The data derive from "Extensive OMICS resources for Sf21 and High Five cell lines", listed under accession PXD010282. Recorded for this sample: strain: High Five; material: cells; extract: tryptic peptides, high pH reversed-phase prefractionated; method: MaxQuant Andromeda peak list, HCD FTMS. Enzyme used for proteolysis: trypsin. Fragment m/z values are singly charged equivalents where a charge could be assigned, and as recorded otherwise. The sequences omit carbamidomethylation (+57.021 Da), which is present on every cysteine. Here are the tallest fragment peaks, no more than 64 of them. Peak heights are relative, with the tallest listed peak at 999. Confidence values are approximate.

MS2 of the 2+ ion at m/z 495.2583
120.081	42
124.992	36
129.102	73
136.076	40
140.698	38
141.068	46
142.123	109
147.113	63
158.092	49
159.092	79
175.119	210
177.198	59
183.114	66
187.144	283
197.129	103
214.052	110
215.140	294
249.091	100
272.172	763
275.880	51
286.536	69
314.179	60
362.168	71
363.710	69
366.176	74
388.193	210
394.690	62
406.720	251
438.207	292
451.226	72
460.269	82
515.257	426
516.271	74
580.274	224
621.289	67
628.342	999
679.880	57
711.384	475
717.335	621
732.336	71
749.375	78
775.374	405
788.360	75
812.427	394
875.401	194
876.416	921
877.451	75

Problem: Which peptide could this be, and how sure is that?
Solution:
  ITM[+15.9949]LNEPR (99%)

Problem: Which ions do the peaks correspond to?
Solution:
- y1-17, 158.092
- y1, 175.119
- a2, 187.144
- b2-18, 197.129
- b2, 215.140
- internal TM[+15.9949], 249.091
- y2, 272.172
- b3, 362.168
- y6^2+, 388.193
- y4, 515.257
- y5, 628.342
- y6, 775.374
- y7-64, 812.427
- y7, 876.416

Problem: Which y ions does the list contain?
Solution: y1, y2, y4, y5, y6 and y7.